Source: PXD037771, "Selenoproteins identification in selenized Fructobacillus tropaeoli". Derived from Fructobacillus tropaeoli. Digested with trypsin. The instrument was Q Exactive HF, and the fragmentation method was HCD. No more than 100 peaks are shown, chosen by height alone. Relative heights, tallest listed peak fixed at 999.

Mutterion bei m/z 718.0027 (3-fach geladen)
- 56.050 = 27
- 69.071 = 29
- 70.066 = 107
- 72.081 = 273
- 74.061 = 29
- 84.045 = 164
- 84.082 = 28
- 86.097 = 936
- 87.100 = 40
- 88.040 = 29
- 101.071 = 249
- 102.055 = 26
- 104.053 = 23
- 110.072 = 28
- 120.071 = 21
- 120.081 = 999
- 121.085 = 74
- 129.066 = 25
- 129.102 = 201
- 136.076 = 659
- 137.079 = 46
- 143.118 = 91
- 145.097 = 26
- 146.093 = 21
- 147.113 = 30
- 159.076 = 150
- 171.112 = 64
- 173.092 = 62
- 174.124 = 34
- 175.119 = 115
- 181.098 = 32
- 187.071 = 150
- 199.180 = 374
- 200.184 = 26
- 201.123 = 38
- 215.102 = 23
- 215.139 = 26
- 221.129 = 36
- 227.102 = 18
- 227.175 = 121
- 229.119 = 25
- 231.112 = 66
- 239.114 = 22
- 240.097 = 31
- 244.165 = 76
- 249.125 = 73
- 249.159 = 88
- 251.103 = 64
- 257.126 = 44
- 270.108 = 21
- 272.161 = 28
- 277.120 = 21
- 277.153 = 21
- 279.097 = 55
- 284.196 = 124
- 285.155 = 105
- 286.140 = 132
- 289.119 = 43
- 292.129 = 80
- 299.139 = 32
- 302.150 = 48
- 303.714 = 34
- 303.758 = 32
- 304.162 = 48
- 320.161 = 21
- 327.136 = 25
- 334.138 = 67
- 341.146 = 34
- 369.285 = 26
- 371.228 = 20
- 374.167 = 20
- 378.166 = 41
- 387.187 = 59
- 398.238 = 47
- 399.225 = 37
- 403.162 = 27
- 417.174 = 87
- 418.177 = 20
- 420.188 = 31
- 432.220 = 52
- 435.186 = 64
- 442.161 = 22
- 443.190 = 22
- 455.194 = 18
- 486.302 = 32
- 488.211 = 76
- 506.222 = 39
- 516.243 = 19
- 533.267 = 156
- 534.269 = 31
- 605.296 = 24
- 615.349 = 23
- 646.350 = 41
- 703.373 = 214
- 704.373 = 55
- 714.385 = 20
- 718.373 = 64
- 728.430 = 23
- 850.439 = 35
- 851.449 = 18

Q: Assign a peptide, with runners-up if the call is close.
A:
1. DAFTAVDYYQQFGLTQER: 99%

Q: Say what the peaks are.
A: 175.119 y1, 304.162 y2, 432.220 y3, 533.267 y4, 646.350 y5, 703.373 y6, 850.439 y7, 187.071 b2, 334.138 b3, 435.186 b4, 506.222 b5, 605.296 b6, 516.243 y4-NH3, 417.174 b4-H2O, 488.211 b5-H2O, 88.040 a1, 159.076 a2, 143.118 internal AV-CO, 145.097 internal TA-CO, 171.112 internal AV, 173.092 internal TA, 215.102 internal VD, 215.139 internal LT, 221.129 internal FT-CO, 231.112 internal FT-H2O, 249.125 internal FT, 251.103 internal DY-CO, 257.126 internal QQ, 272.161 internal TAV, 279.097 internal DY, 286.140 internal AVD, 292.129 internal YQ, 299.139 internal YY-CO, 302.150 internal AFT-H2O, 320.161 internal AFT, 327.136 internal YY, 378.166 internal VDY, 387.187 internal TAVD, 420.188 internal YQQ, 442.161 internal DYY, 455.194 internal YYQ, 72.081 immonium V, 74.061 immonium T, 84.045 immonium E-H2O, 86.097 immonium L/I, 101.071 immonium Q, 102.055 immonium E, 120.081 immonium F, 136.076 immonium Y, 87.100 immonium L/I isotope, 121.085 immonium F isotope, 137.079 immonium Y isotope, 418.177 b4-H2O isotope, 534.269 y4 isotope, 704.373 y6 isotope, 851.449 y7 isotope
Likely also present: IIGIDLGTTNSAVAVLEGGKPK [z=3] - 147.113 y1, 227.175 b2, 244.165 y2, 284.196 b3, 486.302 y5, 615.349 y6, 728.430 y7